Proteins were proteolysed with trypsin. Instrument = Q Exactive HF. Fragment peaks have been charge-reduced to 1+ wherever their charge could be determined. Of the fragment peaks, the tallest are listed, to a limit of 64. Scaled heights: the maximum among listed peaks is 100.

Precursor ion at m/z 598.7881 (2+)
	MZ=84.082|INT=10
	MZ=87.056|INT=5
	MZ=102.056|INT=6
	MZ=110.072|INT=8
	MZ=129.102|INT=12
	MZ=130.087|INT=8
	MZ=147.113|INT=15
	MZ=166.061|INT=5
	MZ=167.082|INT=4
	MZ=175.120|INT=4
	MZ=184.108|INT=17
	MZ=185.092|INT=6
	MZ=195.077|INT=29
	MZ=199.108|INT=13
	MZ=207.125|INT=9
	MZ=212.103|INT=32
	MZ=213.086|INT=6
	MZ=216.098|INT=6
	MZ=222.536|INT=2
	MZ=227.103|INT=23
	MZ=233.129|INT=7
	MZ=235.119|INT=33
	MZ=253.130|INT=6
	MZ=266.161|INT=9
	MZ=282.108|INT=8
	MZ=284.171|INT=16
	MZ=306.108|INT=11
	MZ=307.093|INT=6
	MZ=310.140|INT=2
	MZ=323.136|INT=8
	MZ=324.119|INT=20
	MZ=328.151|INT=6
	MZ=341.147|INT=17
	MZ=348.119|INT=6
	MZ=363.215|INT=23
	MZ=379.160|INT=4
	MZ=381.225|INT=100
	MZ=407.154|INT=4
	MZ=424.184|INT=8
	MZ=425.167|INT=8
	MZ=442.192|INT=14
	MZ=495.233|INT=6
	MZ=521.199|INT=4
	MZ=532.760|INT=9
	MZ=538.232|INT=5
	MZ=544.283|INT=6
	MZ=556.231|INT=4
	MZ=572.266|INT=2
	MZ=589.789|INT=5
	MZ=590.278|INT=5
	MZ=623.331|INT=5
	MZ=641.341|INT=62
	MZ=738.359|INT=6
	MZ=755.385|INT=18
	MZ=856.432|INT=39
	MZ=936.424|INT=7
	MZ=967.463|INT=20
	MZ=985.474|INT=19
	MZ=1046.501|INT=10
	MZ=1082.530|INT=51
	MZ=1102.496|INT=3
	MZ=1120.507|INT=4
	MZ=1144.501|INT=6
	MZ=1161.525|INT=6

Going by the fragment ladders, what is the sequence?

The precursor ion (m/z 598.7881, charge 2+) has a neutral mass of 1195.562 Da.

Series: y; read from: C-terminus; start: water plus a proton (19.018):
y1 147.113: +128.095 = K
y2 284.171: +137.058 = H
y3 381.225: +97.054 = P
y4 544.283: +163.058 = Y
y5 641.341: +97.058 = P
y6 755.385: +114.044 = N
y7 856.432: +101.047 = T
y8 985.474: +129.042 = E
y9 1082.530: +97.056 = P
Going from the last y ion to the whole peptide (MH+): 114.04 = N

b ladder (N-terminus first), start = proton (1.007):
b2 212.103: +211.096 = possibly N + P
b3 341.147: +129.044 = E
b4 442.192: +101.045 = T
b5 556.231: +114.039 = N

Answer: the peptide is NPETNPYPHK, with calculated mass 1195.562 Da.

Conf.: 0.99
Peak identities: {"84.082": "imm K-NH3", "87.056": "a_1", "102.056": "imm E", "110.072": "imm H", "129.102": "y_1-H2O", "130.087": "y_1-NH3", "147.113": "y_1", "184.108": "a_2", "195.077": "b_2-NH3", "199.108": "internal-PE-CO", "207.125": "internal-PH-CO", "212.103": "b_2", "216.098": "internal-TN", "227.103": "internal-PE", "235.119": "internal-PH", "266.161": "y_2-H2O", "284.171": "y_2", "310.140": "internal-PET-H2O", "323.136": "b_3-H2O", "324.119": "b_3-NH3", "328.151": "internal-PET", "341.147": "b_3", "363.215": "y_3-H2O", "381.225": "y_3", "424.184": "b_4-H2O", "425.167": "b_4-NH3", "442.192": "b_4", "495.233": "internal-PYPH", "532.760": "y_9-H2O 2+", "544.283": "y_4", "556.231": "b_5", "589.789": "precursor-H2O 2+", "590.278": "precursor-NH3 2+", "641.341": "y_5", "738.359": "y_6-NH3", "755.385": "y_6", "856.432": "y_7", "967.463": "y_8-H2O", "985.474": "y_8", "1082.530": "y_9"}